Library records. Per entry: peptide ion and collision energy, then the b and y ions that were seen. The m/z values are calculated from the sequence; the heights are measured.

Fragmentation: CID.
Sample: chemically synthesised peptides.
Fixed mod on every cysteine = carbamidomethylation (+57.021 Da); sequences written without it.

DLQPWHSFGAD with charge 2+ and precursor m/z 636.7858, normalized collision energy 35
229.118; I=5 = b2,
262.103; I=2 = y3,
357.177; I=13 = b3,
409.172; I=2 = y4,
458.701; I=2 = y8^2,
496.204; I=2 = y5,
506.238; I=3 = b8^2,
522.730; I=13 = y9^2,
534.749; I=2 = b9^2,
570.267; I=42 = b10^2,
579.272; I=4 = y10^2,
777.368; I=3 = b6,
819.342; I=2 = y7,
864.400; I=2 = b7,
916.395; I=100 = y8,
1011.468; I=14 = b8,
1044.453; I=4 = y9,
1068.490; I=3 = b9,
1139.527; I=5 = b10

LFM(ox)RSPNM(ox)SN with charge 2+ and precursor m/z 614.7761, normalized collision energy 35
220.093; I=9 = y2,
261.160; I=11 = b2,
326.168; I=5 = b5^2,
367.128; I=11 = y3,
408.195; I=11 = b3,
411.182; I=2 = y7^2,
431.716; I=5 = b7^2,
481.171; I=7 = y4,
484.700; I=34 = y8^2,
505.233; I=41 = b8^2,
548.749; I=100 = b9^2,
558.234; I=50 = y9^2,
564.296; I=27 = b4,
578.224; I=70 = y5,
651.328; I=57 = b5,
665.256; I=20 = y6,
748.381; I=5 = b6,
821.357; I=27 = y7,
862.424; I=18 = b7,
968.392; I=41 = y8,
1009.459; I=16 = b8,
1096.491; I=11 = b9

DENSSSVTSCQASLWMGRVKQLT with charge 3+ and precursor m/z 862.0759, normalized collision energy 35
359.120; I=3 = b3,
401.251; I=2 = y7^2,
446.152; I=5 = b4,
466.771; I=1 = y8^2,
533.184; I=2 = b5,
559.811; I=3 = y9^2,
616.353; I=2 = y10^2,
620.216; I=2 = b6,
659.869; I=3 = y11^2,
695.387; I=3 = y12^2,
719.284; I=4 = b7,
744.473; I=2 = y6,
759.417; I=3 = y13^2,
801.494; I=2 = y7,
820.332; I=4 = b8,
839.432; I=7 = y14^2,
882.948; I=30 = y15^2,
907.364; I=1 = b9,
932.535; I=3 = y8,
933.472; I=100 = y16^2,
983.006; I=39 = y17^2,
1026.522; I=62 = y18^2,
1048.462; I=2 = b19^2,
1070.038; I=48 = y19^2,
1112.510; I=3 = b20^2,
1113.554; I=30 = y20^2,
1118.614; I=1 = y9,
1170.575; I=23 = y21^2,
1176.539; I=3 = b21^2,
1233.081; I=2 = b22^2,
1235.097; I=2 = y22^2

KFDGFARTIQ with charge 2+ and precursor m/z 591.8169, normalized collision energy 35
260.160; I=4 = y2,
276.171; I=11 = b2,
294.677; I=2 = y5^2,
361.208; I=1 = y3,
391.198; I=30 = b3,
411.716; I=2 = b7^2,
448.219; I=4 = b4,
454.235; I=4 = y8^2,
462.240; I=5 = b8^2,
517.309; I=13 = y4,
518.782; I=41 = b9^2,
527.769; I=8 = y9^2,
595.287; I=2 = b5,
666.325; I=5 = b6,
735.415; I=15 = y6,
792.436; I=91 = y7,
822.426; I=6 = b7,
907.463; I=100 = y8,
923.473; I=4 = b8,
1036.557; I=27 = b9,
1054.532; I=96 = y9

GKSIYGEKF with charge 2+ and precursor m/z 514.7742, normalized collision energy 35
166.086; I=10 = y1,
186.124; I=17 = b2,
240.626; I=4 = y4^2,
273.156; I=3 = b3,
294.181; I=10 = y2,
303.666; I=1 = b6^2,
368.187; I=11 = b7^2,
378.700; I=3 = y6^2,
386.240; I=17 = b4,
422.216; I=8 = y7^2,
423.224; I=14 = y3,
432.235; I=100 = b8^2,
480.245; I=26 = y4,
486.263; I=15 = y8^2,
549.303; I=15 = b5,
643.309; I=31 = y5,
735.367; I=28 = b7,
756.393; I=18 = y6,
843.425; I=64 = y7,
863.462; I=33 = b8

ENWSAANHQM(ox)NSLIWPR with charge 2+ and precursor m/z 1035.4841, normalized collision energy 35
455.694; I=3 = b8^2,
458.251; I=69 = y3,
519.723; I=3 = b9^2,
571.335; I=23 = y4,
649.327; I=6 = y10^2,
659.278; I=6 = b6,
684.419; I=11 = y5,
693.778; I=3 = b12^2,
706.349; I=3 = y11^2,
741.867; I=11 = y12^2,
771.451; I=20 = y6,
773.321; I=3 = b7,
777.386; I=11 = y13^2,
820.902; I=34 = y14^2,
885.494; I=20 = y7,
899.902; I=100 = b15^2,
910.380; I=20 = b8,
913.941; I=23 = y15^2,
1038.439; I=3 = b9,
1160.588; I=31 = y9,
1185.474; I=6 = b10,
1297.647; I=40 = y10,
1299.517; I=9 = b11,
1411.690; I=34 = y11,
1482.727; I=17 = y12,
1499.633; I=11 = b13,
1612.717; I=37 = b14,
1798.797; I=29 = b15

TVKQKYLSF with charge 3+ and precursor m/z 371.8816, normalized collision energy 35
166.086; I=53 = y1,
201.123; I=24 = b2,
229.142; I=1 = b4^2,
253.118; I=15 = y2,
293.190; I=2 = b5^2,
329.218; I=3 = b3,
366.202; I=33 = y3,
393.213; I=2 = y6^2,
431.263; I=18 = b7^2,
457.277; I=78 = b4,
474.779; I=100 = b8^2,
506.795; I=8 = y8^2,
529.266; I=1 = y4,
657.361; I=1 = y5,
748.435; I=32 = b6

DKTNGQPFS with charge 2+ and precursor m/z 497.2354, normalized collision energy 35
253.118; I=4 = y2,
345.177; I=8 = b3,
350.171; I=92 = y3,
371.180; I=7 = b7^2,
439.722; I=1 = y8^2,
444.714; I=54 = b8^2,
459.220; I=7 = b4,
478.230; I=10 = y4,
516.241; I=4 = b5,
535.251; I=1 = y5,
644.300; I=100 = b6,
649.294; I=5 = y6,
741.353; I=3 = b7,
888.421; I=3 = b8

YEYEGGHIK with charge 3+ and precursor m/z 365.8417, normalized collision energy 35
147.113; I=4 = y1,
199.132; I=1 = y3^2,
256.153; I=12 = y5^2,
260.197; I=2 = y2,
293.113; I=40 = b2,
320.674; I=3 = y6^2,
397.256; I=1 = y3,
402.206; I=100 = y7^2,
418.664; I=2 = b7^2,
454.277; I=3 = y4,
456.177; I=2 = b3,
466.727; I=11 = y8^2,
475.206; I=3 = b8^2,
511.299; I=20 = y5,
585.219; I=2 = b4,
640.341; I=3 = y6